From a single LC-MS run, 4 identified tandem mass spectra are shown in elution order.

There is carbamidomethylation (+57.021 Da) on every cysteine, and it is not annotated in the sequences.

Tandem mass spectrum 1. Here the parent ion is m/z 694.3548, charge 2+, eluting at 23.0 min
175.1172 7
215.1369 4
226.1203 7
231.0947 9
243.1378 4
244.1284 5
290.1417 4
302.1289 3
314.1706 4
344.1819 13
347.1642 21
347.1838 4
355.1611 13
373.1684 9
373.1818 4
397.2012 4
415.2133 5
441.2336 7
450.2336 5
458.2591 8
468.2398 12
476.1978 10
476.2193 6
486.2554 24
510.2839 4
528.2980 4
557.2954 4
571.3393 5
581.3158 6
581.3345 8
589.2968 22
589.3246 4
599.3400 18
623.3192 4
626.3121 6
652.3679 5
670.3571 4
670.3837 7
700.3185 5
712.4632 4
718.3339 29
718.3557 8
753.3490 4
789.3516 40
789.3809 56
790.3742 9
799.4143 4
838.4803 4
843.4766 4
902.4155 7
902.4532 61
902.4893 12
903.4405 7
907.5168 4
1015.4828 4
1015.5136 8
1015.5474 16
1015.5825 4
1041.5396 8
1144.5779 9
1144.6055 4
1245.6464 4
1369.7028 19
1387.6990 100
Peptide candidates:
  AATELIAELEGDR [0.99]
Marked peaks:
y(1)	175.1172
EL-CO internal	215.1369
b(3)-H2O	226.1203
TE internal	231.0947
EL internal	243.1378
b(3)	244.1284
y(2)	290.1417
ATE internal	302.1289
IAE internal	314.1706
TEL internal	344.1819
y(3)	347.1642
b(4)-H2O	355.1611
b(4)	373.1684
ATEL internal	415.2133
a(5)	458.2591
b(5)-H2O	468.2398
y(4)	476.2193
b(5)	486.2554
a(6)	571.3393
b(6)-H2O	581.3345
y(5)	589.2968
b(6)	599.3400
y(11)++	623.3192
b(7)-H2O	652.3679
b(7)	670.3837
y(6)-H2O	700.3185
y(6)	718.3339
y(7)	789.3809
y(7) isotope	790.3742
b(8)	799.4143
y(8)	902.4532
y(9)	1015.5474
b(10)	1041.5396
y(10)	1144.5779
y(11)	1245.6464
precursor	1387.6990

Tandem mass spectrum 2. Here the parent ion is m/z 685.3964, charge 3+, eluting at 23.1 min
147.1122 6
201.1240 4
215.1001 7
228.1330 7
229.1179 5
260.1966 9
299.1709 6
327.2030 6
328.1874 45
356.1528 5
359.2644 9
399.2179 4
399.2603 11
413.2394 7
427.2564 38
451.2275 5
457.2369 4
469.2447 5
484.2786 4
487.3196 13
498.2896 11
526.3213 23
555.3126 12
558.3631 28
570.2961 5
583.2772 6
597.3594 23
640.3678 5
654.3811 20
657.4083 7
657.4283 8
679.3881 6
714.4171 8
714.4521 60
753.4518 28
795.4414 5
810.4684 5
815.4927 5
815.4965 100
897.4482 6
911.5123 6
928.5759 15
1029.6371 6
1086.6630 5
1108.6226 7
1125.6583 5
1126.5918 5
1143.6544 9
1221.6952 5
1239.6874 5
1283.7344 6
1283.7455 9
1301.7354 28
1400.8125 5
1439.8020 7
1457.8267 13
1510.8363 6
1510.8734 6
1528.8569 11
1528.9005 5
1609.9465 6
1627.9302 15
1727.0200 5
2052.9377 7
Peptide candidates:
  VDIVVAGVGTGGTITGVAQVIK [0.99]
Marked peaks:
y(1)	147.1122
DI-CO internal	201.1240
b(2)	215.1001
QV internal	228.1330
DI internal	229.1179
y(2)	260.1966
VAQ internal	299.1709
VVAG internal	327.2030
b(3)	328.1874
y(3)	359.2644
a(4)	399.2603
b(4)	427.2564
y(4)	487.3196
b(5)	526.3213
y(5)	558.3631
b(6)	597.3594
b(7)	654.3811
y(6)	657.4283
precursor-H2O+++	679.3881
y(7)	714.4521
b(8)	753.4518
b(9)	810.4684
y(8)	815.4965
b(10)	911.5123
y(9)	928.5759
y(10)	1029.6371
y(11)	1086.6630
b(13)-H2O	1108.6226
y(12)-H2O	1125.6583
b(13)	1126.5918
y(12)	1143.6544
b(14)-H2O	1221.6952
b(14)	1239.6874
y(14)-H2O	1283.7344
y(14)	1301.7354
y(15)	1400.8125
y(16)-H2O	1439.8020
y(16)	1457.8267
y(17)-H2O	1510.8734
y(17)	1528.8569
y(18)-H2O	1609.9465
y(18)	1627.9302
y(19)	1727.0200

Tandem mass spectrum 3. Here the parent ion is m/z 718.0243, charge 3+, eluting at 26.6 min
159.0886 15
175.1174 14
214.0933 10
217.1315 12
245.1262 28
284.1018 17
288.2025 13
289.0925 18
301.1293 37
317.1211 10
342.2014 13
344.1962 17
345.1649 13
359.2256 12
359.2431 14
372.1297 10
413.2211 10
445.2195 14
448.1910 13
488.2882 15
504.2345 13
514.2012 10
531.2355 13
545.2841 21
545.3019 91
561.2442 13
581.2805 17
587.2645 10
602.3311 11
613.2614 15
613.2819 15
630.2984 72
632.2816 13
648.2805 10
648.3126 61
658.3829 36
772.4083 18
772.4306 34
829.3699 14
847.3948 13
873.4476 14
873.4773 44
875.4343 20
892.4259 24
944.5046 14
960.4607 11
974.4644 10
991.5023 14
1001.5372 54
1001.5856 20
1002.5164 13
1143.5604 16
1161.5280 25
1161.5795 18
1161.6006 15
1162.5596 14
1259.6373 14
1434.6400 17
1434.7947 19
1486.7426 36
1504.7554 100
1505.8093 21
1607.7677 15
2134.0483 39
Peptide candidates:
  WNFTVPFVCGATNLGEALR [0.99]
Marked peaks:
a(1)	159.0886
y(1)	175.1174
PF-CO internal	217.1315
PF internal	245.1262
b(2)-NH3	284.1018
y(2)	288.2025
CGA internal	289.0925
b(2)	301.1293
VPF internal	344.1962
y(3)	359.2431
b(3)	448.1910
y(4)	488.2882
PFVC internal	504.2345
b(4)-H2O	531.2355
y(5)	545.3019
PFVCG internal	561.2442
y(11)++	581.2805
b(5)-H2O	630.2984
PFVCGA internal	632.2816
b(5)	648.3126
y(6)	658.3829
y(7)	772.4306
y(8)	873.4773
b(7)	892.4259
y(9)	944.5046
b(8)-NH3	974.4644
b(8)	991.5023
y(10)	1001.5372
y(11)-H2O	1143.5604
y(11)	1161.5795
y(14)-H2O	1486.7426
y(14)	1504.7554
b(14)	1607.7677

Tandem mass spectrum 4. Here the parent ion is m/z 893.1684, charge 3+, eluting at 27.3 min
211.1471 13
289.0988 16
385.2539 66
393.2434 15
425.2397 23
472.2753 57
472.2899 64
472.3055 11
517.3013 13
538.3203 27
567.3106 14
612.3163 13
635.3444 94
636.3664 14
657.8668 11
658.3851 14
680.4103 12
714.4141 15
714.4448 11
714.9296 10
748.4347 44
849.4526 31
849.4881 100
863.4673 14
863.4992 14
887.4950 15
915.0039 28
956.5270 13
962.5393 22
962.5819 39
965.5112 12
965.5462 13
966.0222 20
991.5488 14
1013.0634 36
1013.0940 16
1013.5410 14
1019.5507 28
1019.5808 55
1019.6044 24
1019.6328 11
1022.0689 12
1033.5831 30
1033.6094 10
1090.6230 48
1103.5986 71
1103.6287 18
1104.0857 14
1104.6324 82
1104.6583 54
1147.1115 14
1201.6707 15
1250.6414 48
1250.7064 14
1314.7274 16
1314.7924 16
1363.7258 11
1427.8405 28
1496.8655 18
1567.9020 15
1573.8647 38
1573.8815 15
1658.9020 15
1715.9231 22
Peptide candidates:
  IPDVLPLDVAAPLLCAGITLYSPLR [0.99]
Marked peaks:
b(2)	211.1471
CAG internal	289.0988
y(3)	385.2539
b(4)	425.2397
y(4)	472.2899
b(5)	538.3203
PLDVAA internal	567.3106
PLLCAG internal	612.3163
y(5)	635.3444
b(7)	748.4347
y(16)-H2O++	849.4526
y(7)	849.4881
b(8)	863.4992
precursor-NH3+++	887.4950
y(18)-H2O++	956.5270
b(9)	962.5393
y(8)	962.5819
y(18)++	965.5112
y(18)++ isotope	966.0222
y(19)-H2O++	1013.0634
y(19)-NH3++	1013.5410
y(9)	1019.5808
y(19)++	1022.0689
b(10)	1033.5831
y(10)	1090.6230
b(11)	1104.6324
b(12)	1201.6707
y(11)	1250.6414
b(13)	1314.7924
y(12)	1363.7258
b(14)	1427.8405
y(14)	1573.8815
b(16)	1658.9020
b(17)	1715.9231

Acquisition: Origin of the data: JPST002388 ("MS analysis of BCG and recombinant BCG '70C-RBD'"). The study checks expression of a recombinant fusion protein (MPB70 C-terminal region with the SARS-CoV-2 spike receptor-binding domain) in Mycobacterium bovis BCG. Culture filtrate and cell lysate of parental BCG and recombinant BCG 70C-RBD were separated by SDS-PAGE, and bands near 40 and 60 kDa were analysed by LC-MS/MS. Experimental condition: organism: Mycobacterium bovis BCG; medium: Sauton medium; extract: SDS-PAGE gel band, in-gel trypsin digest. Digestion protease: trypsin. Spectra from TripleTOF 5600.